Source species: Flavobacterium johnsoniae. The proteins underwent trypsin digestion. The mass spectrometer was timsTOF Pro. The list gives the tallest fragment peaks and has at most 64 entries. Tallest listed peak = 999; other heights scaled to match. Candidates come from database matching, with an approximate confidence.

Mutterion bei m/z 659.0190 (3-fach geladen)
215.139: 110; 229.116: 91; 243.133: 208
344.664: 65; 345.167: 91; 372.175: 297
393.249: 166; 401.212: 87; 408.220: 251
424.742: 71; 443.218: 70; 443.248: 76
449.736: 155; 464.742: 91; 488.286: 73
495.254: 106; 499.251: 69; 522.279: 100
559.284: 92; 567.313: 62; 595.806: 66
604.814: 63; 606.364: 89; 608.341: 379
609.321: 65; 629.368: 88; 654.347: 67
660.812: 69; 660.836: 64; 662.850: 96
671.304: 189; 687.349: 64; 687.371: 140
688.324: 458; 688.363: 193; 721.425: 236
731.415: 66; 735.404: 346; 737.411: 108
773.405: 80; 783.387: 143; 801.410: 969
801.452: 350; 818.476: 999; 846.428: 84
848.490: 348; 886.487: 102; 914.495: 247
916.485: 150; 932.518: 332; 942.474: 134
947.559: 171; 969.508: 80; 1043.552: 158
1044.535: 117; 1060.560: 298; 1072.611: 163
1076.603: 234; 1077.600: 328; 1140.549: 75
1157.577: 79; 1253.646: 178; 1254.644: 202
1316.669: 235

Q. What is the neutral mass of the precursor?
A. 1974.035 Da, where the mass equals 3 times (m/z − 1.00728).

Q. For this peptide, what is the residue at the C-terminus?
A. Residue: lysine (K).

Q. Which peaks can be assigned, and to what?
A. 408.220 (y3 +NFK); 495.254 (y4 +S); 608.341 (y5 +L); 721.425 (y6 +I); 818.476 (y7 +P); 932.518 (y8 +N); 737.411 (y13++); 559.284 (b7); 688.324 (b8 +E); 344.664 (b8++); 801.410 (b9 +I); 401.212 (b9++); 914.495 (b10 +I); 1043.552 (b11 +E); 522.279 (b11++); 1157.577 (b12 +N); 1254.644 (b13 +P); 801.452 (y7-NH3); 1044.535 (y9-NH3); 671.304 (b8-NH3); 783.387 (b9-H2O); 1140.549 (b12-NH3); 215.139 (int EI-CO); 243.133 (int EI)

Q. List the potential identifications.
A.
1) KSTAGGGEIIENPILSNFK | 99%

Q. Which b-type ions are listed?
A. b7, b8, b9, b10, b11, b12 and b13.

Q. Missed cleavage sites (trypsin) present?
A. Number missed: 1, directly after K1.

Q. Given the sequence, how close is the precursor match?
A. Calc. m/z 659.0213, error -3.6 ppm.

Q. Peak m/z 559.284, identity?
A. The peak at m/z 559.284 belongs to b7, i.e. the first 7 residues (KSTAGGG), charge 1+.